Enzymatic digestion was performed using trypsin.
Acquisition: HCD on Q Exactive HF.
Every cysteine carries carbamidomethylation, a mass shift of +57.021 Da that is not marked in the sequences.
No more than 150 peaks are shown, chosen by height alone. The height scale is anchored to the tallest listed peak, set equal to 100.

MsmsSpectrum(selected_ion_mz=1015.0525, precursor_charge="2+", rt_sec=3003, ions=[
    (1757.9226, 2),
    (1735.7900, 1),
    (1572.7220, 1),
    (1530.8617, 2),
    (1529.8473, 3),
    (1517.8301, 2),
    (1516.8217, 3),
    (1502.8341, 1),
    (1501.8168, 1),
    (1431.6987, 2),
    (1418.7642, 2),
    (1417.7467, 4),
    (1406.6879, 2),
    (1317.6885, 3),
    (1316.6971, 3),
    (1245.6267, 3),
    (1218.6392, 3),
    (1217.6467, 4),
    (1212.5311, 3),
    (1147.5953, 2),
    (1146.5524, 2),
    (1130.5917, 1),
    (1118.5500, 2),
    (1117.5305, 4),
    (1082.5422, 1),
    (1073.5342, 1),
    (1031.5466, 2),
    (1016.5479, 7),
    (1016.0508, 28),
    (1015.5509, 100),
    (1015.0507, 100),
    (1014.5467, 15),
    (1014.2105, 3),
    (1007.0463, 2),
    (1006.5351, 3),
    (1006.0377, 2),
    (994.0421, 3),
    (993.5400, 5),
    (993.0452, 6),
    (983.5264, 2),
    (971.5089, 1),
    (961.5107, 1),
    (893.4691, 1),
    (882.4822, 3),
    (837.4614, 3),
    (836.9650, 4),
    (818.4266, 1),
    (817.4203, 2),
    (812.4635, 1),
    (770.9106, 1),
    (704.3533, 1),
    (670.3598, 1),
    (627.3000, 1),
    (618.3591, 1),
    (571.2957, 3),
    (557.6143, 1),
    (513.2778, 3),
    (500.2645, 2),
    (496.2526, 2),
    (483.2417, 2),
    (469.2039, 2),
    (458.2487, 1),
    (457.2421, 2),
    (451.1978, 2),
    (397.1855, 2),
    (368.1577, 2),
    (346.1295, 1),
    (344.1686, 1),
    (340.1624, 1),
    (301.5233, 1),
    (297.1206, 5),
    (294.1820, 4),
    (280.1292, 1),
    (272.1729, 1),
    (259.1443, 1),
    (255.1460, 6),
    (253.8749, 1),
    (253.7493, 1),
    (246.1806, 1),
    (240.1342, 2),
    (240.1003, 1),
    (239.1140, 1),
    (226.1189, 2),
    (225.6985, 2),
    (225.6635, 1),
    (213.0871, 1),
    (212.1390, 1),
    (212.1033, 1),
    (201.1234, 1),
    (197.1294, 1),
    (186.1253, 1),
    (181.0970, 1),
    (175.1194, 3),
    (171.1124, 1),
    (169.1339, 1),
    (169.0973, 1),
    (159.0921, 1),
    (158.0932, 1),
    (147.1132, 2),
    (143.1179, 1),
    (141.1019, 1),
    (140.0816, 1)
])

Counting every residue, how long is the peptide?
19 amino acid residues.

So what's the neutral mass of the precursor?
From (m/z − 1.00728) × 2 we get 2028.090 Da.

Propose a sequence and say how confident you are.
VAGERVTVSFTPTLAPMPR
Match probability: 0.99
Runners-up: nothing close

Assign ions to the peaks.
141.1019: internal AP-CO, 143.1179: a2, 158.0932: y1-NH3, 169.0973: internal AP, 171.1124: b2, 175.1194: y1, 201.1234: internal VT, 255.1460: y2-NH3, 272.1729: y2, 483.2417: y4-NH3, 496.2526: b5-NH3, 500.2645: y4, 513.2778: b5, 571.2957: y5, 812.4635: b8, 836.9650: y15^2+, 837.4614: y15^2+ isotope, 882.4822: y8, 983.5264: y9, 1006.0377: precursor-H2O^2+, 1006.5351: precursor-NH3^2+, 1015.0507: precursor^2+, 1015.5509: precursor^2+ isotope, 1016.0508: precursor^2+ 2nd isotope, 1016.5479: precursor^2+ 3rd isotope, 1130.5917: y10, 1147.5953: b11, 1217.6467: y11, 1316.6971: y12, 1417.7467: y13, 1516.8217: y14, 1517.8301: y14 isotope, 1529.8473: b15, 1530.8617: b15 isotope, 1757.9226: b17